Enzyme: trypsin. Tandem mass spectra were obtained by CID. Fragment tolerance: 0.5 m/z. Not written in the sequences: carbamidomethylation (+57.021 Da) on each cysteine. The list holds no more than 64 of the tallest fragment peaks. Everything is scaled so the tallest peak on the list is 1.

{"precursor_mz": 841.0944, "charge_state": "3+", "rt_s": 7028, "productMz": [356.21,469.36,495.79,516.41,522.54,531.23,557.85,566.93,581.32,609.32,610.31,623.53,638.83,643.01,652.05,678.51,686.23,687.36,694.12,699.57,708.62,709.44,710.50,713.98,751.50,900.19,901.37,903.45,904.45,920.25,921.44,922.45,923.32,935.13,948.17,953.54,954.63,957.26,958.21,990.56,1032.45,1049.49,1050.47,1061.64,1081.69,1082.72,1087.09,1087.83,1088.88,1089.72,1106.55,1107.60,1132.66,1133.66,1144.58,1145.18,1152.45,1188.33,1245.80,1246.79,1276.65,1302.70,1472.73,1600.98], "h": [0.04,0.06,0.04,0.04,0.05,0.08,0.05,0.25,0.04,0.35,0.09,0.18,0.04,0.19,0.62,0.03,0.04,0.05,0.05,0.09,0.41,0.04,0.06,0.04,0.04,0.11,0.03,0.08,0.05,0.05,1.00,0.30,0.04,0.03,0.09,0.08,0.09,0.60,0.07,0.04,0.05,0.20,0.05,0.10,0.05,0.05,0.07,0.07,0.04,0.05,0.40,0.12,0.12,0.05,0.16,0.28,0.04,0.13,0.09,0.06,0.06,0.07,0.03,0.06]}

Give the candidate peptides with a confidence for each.
RGAVDQTVYAALGLGQPTNPYDSK
Estimated probability: 99%
Close rivals: none in contention

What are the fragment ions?
y_5	609.32
y_8 +PTN	921.44
y_9 +Q	1049.49
y_10 +G	1106.55
y_12 +GL	1276.65
y_12++	638.83
b_9	990.56
b_9++	495.79
b_10 +A	1061.64
b_10++	531.23
b_11 +A	1132.66
b_11++	566.93
b_12 +L	1245.80
b_12++	623.53
b_13 +G	1302.70
b_13++	652.05
b_14++ +L	708.62
b_15 +G	1472.73
b_16 +Q	1600.98
b_18++ +PT	900.19
b_19++ +N	957.26
b_21++ +PY	1087.09
b_22++ +D	1144.58
b_23++ +S	1188.33
y_8-H2O	903.45
y_9-NH3	1032.45
b_13-H2O++	643.01
b_14-H2O++	699.57
y_18++ or b_19-H2O++	948.17
y_8 iso1	922.45
y_9 iso1	1050.47
y_10 iso1	1107.60
b_11 iso1	1133.66
b_12 iso1	1246.79

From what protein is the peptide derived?
enoyl-CoA hydratase (B9G79_09875, A0A1Z3N8R3, Bdellovibrio bacteriovorus), residues 601 to 624.

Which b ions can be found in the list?
b9, b10, b11, b12, b13, b14, b15, b16, b18, b19, b21, b22 and b23.

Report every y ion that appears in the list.
y5, y8, y9, y10 and y12.